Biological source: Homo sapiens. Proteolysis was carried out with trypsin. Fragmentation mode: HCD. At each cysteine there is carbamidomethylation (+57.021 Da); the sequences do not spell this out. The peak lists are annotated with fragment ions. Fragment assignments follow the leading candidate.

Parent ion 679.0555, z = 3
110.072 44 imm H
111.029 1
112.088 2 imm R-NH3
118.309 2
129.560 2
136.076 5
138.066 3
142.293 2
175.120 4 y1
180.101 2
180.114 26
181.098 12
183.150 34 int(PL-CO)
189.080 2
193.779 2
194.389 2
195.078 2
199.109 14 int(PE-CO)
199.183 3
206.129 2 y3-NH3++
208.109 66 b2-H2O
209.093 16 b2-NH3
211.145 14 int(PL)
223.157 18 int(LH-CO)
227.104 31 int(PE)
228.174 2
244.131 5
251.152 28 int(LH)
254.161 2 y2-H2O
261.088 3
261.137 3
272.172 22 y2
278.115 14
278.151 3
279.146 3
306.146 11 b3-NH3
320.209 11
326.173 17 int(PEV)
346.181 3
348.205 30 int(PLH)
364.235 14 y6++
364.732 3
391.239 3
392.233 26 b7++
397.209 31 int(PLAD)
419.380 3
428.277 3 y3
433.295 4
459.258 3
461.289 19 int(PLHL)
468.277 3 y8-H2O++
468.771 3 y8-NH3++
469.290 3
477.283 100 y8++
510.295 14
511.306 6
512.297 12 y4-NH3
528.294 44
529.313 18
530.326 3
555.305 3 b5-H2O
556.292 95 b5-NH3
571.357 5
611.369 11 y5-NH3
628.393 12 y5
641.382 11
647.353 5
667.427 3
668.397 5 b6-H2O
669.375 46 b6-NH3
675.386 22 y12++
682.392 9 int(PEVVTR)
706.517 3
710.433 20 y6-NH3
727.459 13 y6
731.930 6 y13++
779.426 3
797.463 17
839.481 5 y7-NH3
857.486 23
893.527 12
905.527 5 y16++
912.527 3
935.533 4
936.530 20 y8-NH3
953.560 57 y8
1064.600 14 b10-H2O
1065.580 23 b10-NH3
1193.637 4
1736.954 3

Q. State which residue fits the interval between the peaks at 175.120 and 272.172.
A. The residue matching the gap of 97.052 is proline (P), residue mass 97.053.

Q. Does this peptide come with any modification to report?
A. No modification to report.

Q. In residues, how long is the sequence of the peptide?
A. Peptide length = 18 residues.

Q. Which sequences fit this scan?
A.
1. QPPLHLPLADPEVVTRPR, probability 0.99

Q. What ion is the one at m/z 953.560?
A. m/z 953.560 corresponds to y8, i.e. the last 8 residues (PEVVTRPR), charge 1+.

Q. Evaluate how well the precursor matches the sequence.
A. Calculation gives m/z 679.0531, hence an error of +3.5 ppm.